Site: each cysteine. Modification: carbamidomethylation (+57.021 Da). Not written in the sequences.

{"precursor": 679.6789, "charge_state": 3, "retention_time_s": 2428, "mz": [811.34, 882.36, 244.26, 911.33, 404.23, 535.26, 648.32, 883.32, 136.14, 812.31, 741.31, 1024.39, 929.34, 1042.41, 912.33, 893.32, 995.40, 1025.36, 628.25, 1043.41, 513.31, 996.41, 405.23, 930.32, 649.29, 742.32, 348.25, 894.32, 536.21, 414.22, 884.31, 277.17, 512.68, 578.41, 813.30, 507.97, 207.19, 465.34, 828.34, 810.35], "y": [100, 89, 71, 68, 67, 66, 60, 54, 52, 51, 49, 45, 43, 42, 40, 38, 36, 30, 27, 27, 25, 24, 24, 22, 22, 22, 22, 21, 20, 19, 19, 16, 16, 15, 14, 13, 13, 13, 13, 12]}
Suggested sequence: FEHVDISTIIAYLMCPK
Certainty: high
Chemical formula: C93H145N21O26S2
Theoretical neutral mass: 2036.0111 Da
Precursor error: +1.8 ppm
Explained intensity: 77%
Bond coverage: 14 of 16
Protein match: FACT complex subunit spt16 (dre4, Q8IRG6)
Location: 160-176
Protein's organism: Drosophila melanogaster
Neutral mass: 2036.015 Da
Residues whose order the peaks leave open: F1-E2, P16-K17
Marked peaks: 811.34 = y(6), 882.36 = y(7), 244.26 = y(2), 404.23 = y(3), 535.26 = y(4), 648.32 = y(5), 883.32 = y(7) M+1, 136.14 = immonium Y, 812.31 = y(6) M+1, 741.31 = b(6), 929.34 = b(8), 1042.41 = b(9), 995.40 = y(8), 628.25 = b(5), 1043.41 = b(9) M+1, 513.31 = b(4), 996.41 = y(8) M+1, 405.23 = y(3) M+1, 930.32 = b(8) M+1, 649.29 = y(5) M+1, 742.32 = b(6) M+1, 536.21 = y(4) M+1, 414.22 = b(3), 277.17 = b(2), 512.68 = b(9)-H2O²⁺, 578.41 = b(10)²⁺, 465.34 = b(8)²⁺, 828.34 = b(7), 810.35 = b(7)-H2O

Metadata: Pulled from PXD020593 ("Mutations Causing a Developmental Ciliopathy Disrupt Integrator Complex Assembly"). Species listed for the study: Drosophila melanogaster and Homo sapiens. The peptides come from proteins digested with trypsin. The peptides were measured on Orbitrap Fusion. The fragment scans are low resolution (about ±0.5 m/z).